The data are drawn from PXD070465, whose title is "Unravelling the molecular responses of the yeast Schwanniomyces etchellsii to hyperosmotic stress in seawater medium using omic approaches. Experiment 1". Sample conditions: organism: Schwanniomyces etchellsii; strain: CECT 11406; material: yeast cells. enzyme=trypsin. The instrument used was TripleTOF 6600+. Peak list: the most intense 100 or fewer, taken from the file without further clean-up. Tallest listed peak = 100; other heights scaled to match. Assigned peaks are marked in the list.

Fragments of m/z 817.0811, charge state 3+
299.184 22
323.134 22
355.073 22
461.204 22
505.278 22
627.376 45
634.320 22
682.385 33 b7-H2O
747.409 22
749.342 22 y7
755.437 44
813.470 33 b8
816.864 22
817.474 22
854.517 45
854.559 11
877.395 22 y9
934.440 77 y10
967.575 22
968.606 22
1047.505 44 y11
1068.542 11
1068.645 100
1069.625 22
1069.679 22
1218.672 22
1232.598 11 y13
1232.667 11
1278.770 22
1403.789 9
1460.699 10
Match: LGSEVTIIEFQNAIGAGMDGEVAK
Estimated confidence: fairly confident, 90%
Modified residues: none | Formula: C106H173N27O37S | Theoretical neutral mass: 2448.2206 Da | Mass error: +0.3 ppm | Matched intensity: 28% | Bond coverage: 6 of 23 | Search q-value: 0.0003 | Order not fixed by the main ion series: L1-I8, E9-Q11, N12-A13, A16-G17, M18-K24